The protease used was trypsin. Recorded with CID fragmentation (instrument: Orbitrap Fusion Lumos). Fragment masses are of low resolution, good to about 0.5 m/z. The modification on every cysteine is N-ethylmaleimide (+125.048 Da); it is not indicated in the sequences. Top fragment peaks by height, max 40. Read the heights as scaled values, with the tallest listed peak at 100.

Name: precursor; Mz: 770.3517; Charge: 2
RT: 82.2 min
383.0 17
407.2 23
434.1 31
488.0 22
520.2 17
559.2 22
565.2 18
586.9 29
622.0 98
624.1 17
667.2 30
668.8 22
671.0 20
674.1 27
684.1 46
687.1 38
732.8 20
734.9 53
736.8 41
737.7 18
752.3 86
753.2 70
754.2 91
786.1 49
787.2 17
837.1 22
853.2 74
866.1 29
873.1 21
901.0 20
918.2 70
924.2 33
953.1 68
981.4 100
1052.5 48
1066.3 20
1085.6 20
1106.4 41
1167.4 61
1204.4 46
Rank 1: DTQELSMLGMGAMR 99%
Modified residues: none | Chemical formula: C61H106N18O22S3 | Calculated mass: 1538.6891 Da | Error: -0.2 ppm
Assignments:
383.0 17 "?"
407.2 23 "?"
434.1 31 "y_4"
488.0 22 "?"
520.2 17 "?"
559.2 22 "?"
565.2 18 "y_5"
586.9 29 "b_5"
622.0 98 "y_6"
624.1 17 "?"
667.2 30 "?"
668.8 22 "?"
671.0 20 "?"
674.1 27 "b_6"
684.1 46 "?"
687.1 38 "?"
732.8 20 "?"
734.9 53 "?"
736.8 41 "?"
737.7 18 "?"
752.3 86 "?"
753.2 70 "?"
754.2 91 "?"
786.1 49 "?"
787.2 17 "?"
837.1 22 "?"
853.2 74 "?"
866.1 29 "y_8"
873.1 21 "?"
901.0 20 "?"
918.2 70 "b_8"
924.2 33 "?"
953.1 68 "y_9"
981.4 100 "?"
1052.5 48 "?"
1066.3 20 "y_10"
1085.6 20 "?"
1106.4 41 "?"
1167.4 61 "?"
1204.4 46 "?"